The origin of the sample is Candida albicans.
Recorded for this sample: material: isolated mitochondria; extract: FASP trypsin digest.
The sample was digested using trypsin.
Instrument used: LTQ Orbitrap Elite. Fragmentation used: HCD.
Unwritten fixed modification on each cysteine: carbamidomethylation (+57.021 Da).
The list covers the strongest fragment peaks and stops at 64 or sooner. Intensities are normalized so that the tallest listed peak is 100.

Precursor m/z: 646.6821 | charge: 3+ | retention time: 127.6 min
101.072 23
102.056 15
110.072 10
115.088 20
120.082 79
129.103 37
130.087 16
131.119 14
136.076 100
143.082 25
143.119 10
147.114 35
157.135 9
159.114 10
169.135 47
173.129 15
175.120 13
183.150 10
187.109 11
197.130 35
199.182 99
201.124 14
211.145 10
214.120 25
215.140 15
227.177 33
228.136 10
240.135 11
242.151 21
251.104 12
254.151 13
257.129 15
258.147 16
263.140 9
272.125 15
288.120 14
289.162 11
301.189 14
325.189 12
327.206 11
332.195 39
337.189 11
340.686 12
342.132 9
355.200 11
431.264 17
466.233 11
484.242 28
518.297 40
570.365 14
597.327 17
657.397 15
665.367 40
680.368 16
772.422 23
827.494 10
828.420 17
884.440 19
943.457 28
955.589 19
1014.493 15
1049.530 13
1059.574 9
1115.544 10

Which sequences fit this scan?
LIPVGTELTADYFSVGQK (prob. 99%)

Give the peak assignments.
101.072 = immonium Q, 102.056 = immonium E, 120.082 = immonium F, 129.103 = y1-18, 130.087 = y1-17, 136.076 = immonium Y, 147.114 = y1, 159.114 = int(SV-28), 169.135 = int(PV-28), 183.150 = int(IP-28), 187.109 = int(SV), 197.130 = int(PV), 199.182 = a2, 211.145 = int(IP), 215.140 = int(LT), 227.177 = b2, 254.151 = int(PVG), 258.147 = y2-17, 288.120 = int(GTE), 332.195 = y3, 355.200 = int(PVGT), 431.264 = y4, 484.242 = int(PVGTE), 518.297 = y5, 597.327 = int(PVGTEL), 665.367 = y6, 943.457 = y8, 1014.493 = y9, 1115.544 = y10

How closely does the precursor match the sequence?
m/z (calc) = 646.6788; error = +5.1 ppm.

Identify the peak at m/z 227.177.
m/z 227.177 is due to b2, that is, the first 2 residues (LI), charge 1+.

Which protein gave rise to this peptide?
Large ribosomal subunit protein uL3m (CAALFM_CR00490WA, A0A1D8PRP6), residues 160 to 177.

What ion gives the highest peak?
m/z 136.076 is assigned as immonium Y, that is, the immonium ion of tyrosine.